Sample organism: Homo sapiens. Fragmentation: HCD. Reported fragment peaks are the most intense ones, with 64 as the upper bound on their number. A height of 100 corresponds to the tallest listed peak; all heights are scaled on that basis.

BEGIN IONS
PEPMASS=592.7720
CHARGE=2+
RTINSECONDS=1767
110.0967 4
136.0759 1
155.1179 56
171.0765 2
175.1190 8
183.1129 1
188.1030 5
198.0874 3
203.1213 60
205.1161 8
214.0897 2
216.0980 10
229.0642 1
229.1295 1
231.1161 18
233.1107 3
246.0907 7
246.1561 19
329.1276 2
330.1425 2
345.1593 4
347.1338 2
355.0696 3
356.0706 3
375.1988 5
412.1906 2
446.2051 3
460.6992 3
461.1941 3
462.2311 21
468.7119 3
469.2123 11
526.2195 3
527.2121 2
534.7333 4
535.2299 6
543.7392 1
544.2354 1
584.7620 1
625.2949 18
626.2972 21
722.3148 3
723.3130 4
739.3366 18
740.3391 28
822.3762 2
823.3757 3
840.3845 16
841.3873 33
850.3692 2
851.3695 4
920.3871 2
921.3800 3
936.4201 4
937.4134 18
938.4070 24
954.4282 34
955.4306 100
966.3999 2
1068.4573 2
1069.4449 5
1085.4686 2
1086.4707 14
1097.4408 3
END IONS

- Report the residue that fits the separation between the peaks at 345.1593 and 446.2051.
  A residue mass of 101.0477, that of threonine (T), matches the observed gap of 101.0458.

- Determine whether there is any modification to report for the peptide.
  Negative.

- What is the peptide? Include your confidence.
  - VMNTNYSEAR: 99%

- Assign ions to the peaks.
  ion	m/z
a2	203.12
y8	954.43
y4	462.23
y2	246.16
b2	231.12
y5	625.29
y6	739.34
y7	840.38
internal-NT	216.10
y1	175.12
internal-MN	246.09
y3	375.20
internal-NT-CO	188.10
b3	345.16
b6	723.31
y8-H2O	936.42
y8-H2O^2+	468.71
b4	446.21
internal-NT-H2O	198.09
y6-NH3	722.31
b8-H2O	921.38
internal-NTN	330.14
y9	1085.47
y7-H2O	822.38
y2-NH3	229.13
imm. Y	136.08

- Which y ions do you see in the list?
  y1, y2, y3, y4, y5, y6, y7, y8 and y9.

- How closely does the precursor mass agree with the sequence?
  The expected m/z is 592.7719, making the error +0.2 ppm.